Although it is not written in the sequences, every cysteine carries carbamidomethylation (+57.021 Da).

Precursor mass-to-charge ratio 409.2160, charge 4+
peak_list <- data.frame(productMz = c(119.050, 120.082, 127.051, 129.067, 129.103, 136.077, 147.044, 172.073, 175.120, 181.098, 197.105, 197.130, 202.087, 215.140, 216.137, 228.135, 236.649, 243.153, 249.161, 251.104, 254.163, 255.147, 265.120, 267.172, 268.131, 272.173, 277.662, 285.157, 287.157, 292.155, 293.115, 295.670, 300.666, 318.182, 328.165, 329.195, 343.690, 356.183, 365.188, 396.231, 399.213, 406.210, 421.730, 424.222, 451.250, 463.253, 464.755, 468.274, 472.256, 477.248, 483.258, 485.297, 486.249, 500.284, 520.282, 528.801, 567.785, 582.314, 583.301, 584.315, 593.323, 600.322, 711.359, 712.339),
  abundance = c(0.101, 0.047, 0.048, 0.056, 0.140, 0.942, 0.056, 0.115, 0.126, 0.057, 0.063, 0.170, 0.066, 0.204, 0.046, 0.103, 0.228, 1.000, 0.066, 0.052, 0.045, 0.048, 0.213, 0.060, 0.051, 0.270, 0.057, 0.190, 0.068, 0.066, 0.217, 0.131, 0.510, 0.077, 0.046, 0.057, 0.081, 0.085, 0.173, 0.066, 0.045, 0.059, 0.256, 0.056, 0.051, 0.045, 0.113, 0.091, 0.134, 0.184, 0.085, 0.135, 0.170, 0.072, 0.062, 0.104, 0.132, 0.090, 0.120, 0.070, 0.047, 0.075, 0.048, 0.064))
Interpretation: SKNGLYEIEN[+0.9840]GRPR, firm
PTMs: deamidation on N10 | Explained intensity: 64% | Cleavages seen: 9 of 13 | Protein's organism: Homo sapiens | Stretches of unproven order: S1-K2, N3-L5, G11-R12
Assigned peaks: {"136.077": "imm(Y)", "172.073": "internal NG", "175.120": "y1", "216.137": "b2", "243.153": "y4 2+", "254.163": "y2-H2O", "255.147": "y2-NH3", "265.120": "internal YE-CO", "272.173": "y2", "285.157": "internal NGL", "292.155": "y5-NH3 2+", "293.115": "internal YE", "300.666": "y5 2+", "356.183": "y6-H2O 2+", "365.188": "y6 2+", "421.730": "y7 2+", "468.274": "y4-NH3", "477.248": "y8-H2O 2+", "483.258": "b5-NH3", "485.297": "y4", "486.249": "y8 2+", "500.284": "b5", "567.785": "y9 2+", "583.301": "y5-NH3", "600.322": "y5", "711.359": "y6-H2O", "712.339": "y6-NH3"}

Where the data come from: The sample analysed here came from Homo sapiens. Enzyme: trypsin. Fragmentation type: HCD.